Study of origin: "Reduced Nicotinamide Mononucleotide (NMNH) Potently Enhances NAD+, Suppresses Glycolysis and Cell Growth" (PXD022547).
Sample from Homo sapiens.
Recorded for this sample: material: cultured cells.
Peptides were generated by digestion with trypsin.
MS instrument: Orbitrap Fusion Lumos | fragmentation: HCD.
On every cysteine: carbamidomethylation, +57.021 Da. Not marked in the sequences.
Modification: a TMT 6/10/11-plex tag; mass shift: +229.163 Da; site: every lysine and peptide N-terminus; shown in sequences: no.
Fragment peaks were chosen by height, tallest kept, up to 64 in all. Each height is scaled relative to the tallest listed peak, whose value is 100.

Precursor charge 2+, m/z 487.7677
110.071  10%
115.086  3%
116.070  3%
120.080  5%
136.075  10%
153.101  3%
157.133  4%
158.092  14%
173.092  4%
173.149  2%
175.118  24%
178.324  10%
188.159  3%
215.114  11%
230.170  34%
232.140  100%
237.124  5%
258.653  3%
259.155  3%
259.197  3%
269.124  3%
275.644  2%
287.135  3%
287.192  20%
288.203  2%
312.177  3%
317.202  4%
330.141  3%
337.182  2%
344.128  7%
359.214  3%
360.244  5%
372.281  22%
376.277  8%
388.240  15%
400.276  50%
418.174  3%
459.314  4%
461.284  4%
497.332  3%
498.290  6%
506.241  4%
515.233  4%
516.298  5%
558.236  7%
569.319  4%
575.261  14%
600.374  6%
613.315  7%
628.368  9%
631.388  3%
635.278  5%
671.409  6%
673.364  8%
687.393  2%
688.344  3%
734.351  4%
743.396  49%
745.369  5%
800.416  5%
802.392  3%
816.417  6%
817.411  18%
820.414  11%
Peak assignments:
y1 +R 175.12
y2 +G 232.14
y5 +PMD 575.26
y6 +L 688.34
b1 +G 287.19
b2 +L 400.28
b3 +P 497.33
b4 +M 628.37
b5 +D 743.40
b6 +G 800.42
y1-NH3 158.09
y2-NH3 215.11
y3-NH3 330.14
y5-NH3 558.24
a1 259.20
a2 372.28
a4 600.37
internal PMD 344.13
whole tag 230.17
First choice: GLPMDGR (0.95)
Modifications: only the fixed ones; Theoretical neutral mass: 973.5218 Da; Error: -1.0 ppm; Explained intensity: 62%; Cleavages seen: 6 of 6; Protein match: Cleavage stimulation factor subunit 2 tau variant (CSTF2T, Q9H0L4); Organism: Homo sapiens; Observed mass: 973.521 Da; Order not fixed by the main ion series: none